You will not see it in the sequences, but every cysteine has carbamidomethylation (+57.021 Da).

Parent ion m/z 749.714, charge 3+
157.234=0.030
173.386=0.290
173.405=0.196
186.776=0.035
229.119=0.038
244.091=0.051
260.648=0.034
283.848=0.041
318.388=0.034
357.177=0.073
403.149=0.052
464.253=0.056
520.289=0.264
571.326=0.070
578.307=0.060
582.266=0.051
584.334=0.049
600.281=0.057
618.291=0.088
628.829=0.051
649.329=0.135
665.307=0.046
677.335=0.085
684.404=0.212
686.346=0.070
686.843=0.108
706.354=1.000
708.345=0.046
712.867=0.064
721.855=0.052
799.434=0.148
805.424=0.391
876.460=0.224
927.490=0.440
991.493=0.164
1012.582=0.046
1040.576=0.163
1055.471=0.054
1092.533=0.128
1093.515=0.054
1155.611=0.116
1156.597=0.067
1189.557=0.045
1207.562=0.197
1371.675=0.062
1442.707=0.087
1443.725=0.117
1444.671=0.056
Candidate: SLRDVIDQIDTDAVGEPTFR
How sure: very strong
Modified residues: none
Formula: C96H155N27O35
Monoisotopic mass: 2246.1179 Da
Intensity explained: 78%
Stretches of unproven order: S1-V5, P17-R20
Assigned peaks:
157.234=0.030 <?>
173.386=0.290 <?>
173.405=0.196 <?>
186.776=0.035 <?>
229.119=0.038 <ID internal>
244.091=0.051 <DQ internal>
260.648=0.034 <y4++>
283.848=0.041 <?>
318.388=0.034 <?>
357.177=0.073 <IDQ internal>
403.149=0.052 <DTDA internal>
464.253=0.056 <b8++>
520.289=0.264 <y4>
571.326=0.070 <b5>
578.307=0.060 <b10++>
582.266=0.051 <?>
584.334=0.049 <?>
600.281=0.057 <?>
618.291=0.088 <?>
628.829=0.051 <b11++>
649.329=0.135 <y5>
665.307=0.046 <?>
677.335=0.085 <b12-H2O++>
684.404=0.212 <b6>
686.346=0.070 <b12++>
686.843=0.108 <b12++ iso1>
706.354=1.000 <y6>
708.345=0.046 <?>
712.867=0.064 <b13-H2O++>
721.855=0.052 <b13++>
799.434=0.148 <b7>
805.424=0.391 <y7>
876.460=0.224 <y8>
927.490=0.440 <b8>
991.493=0.164 <y9>
1012.582=0.046 <a9>
1040.576=0.163 <b9>
1055.471=0.054 <?>
1092.533=0.128 <y10>
1093.515=0.054 <?>
1155.611=0.116 <b10>
1156.597=0.067 <?>
1189.557=0.045 <y11-H2O>
1207.562=0.197 <y11>
1371.675=0.062 <b12>
1442.707=0.087 <b13>
1443.725=0.117 <?>
1444.671=0.056 <?>

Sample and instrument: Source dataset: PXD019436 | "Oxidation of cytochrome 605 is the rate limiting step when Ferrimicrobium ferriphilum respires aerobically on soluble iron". The sample is from Ferrimicrobium acidiphilum DSM 19497. The sample: run type: fraction series; strain: DSM 19497; material: cells; fraction: basic reverse phase fraction 09. Enzyme used for proteolysis: trypsin. The mass spectrometer used was Orbitrap Fusion, with HCD as the fragmentation method.